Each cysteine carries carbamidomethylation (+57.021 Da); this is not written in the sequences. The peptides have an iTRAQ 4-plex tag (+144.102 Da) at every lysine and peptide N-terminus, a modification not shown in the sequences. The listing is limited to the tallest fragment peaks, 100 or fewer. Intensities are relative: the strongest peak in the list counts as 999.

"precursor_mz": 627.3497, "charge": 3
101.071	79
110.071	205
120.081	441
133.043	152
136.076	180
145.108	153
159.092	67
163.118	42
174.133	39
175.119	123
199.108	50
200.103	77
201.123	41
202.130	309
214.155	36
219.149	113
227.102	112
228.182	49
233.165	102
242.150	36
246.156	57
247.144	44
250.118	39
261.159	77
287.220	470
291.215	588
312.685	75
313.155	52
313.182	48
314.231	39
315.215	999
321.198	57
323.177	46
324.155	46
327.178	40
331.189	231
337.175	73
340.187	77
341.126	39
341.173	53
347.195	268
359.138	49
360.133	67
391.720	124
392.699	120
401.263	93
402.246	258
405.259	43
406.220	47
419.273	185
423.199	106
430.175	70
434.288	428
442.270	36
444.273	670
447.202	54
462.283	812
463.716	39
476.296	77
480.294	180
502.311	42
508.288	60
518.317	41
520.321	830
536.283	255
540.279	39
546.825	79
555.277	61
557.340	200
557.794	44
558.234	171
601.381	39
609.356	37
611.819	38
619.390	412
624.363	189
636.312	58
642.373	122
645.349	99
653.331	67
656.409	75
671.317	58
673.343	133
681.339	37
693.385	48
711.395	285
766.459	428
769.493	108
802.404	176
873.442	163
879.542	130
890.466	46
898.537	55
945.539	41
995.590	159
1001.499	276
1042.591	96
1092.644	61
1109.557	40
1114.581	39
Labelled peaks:
520.321 → y3
444.273 → b2
291.215 → y1
120.081 → Imm-F
766.459 → y5
619.390 → y4
1001.499 → b7
402.246 → y2-NH3
331.189 → b1
624.363 → b4-H2O
419.273 → y2
802.404 → b5
558.234 → int. PTCAQ
873.442 → b6
145.108 → whole tag
133.043 → Imm-C(cam)
879.542 → y6
642.373 → b4
401.263 → y2-H2O
101.071 → Imm-Q
430.175 → int. PTCA
360.133 → int. CAQ
159.092 → Imm-W
671.317 → int. PTCAQL
359.138 → int. PTC
502.311 → y3-H2O
1114.581 → b8
601.381 → y4-H2O
341.126 → int. PTC-H2O
Shortlist:
1. WIPTCAQLFVTQK: 0.99
Calculated monoisotopic mass: 1879.0270 Da | Precursor error: +0.2 ppm | Explained intensity: 43% | Bonds covered: 11 of 12 | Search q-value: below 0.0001 | Protein's organism: Mus musculus | Measured neutral mass: 1879.027 Da | Order taken from the database: P3-T4

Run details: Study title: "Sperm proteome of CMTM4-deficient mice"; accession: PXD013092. Organism: Mus musculus. Sample details: material: sperm; itraq mix: Cmtm4 knockout and wild type. The protein sample was treated with trypsin for digestion. The data come from Q Exactive.